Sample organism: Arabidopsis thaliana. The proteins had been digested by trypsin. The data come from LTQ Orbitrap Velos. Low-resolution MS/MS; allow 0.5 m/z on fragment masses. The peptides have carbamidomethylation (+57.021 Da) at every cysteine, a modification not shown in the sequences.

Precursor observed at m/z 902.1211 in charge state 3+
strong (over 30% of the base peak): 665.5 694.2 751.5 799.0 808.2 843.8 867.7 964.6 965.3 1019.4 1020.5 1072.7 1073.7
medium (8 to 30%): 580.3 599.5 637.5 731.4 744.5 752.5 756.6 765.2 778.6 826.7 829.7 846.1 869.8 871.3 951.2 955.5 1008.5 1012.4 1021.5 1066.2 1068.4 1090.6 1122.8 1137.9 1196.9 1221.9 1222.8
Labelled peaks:
* 1072.7 = y9
* 808.2 = y14++
* 843.8 = y15++
* 665.5 = b5
* 778.6 = b6
* 1019.4 = b8
* 1090.6 = b9
Hits:
#1 SDEFWLIQAPLGQFPEIEENTLK: 90%
Modified residues: none; Chemical formula: C125H186N28O39; Share of listed intensity explained: 28%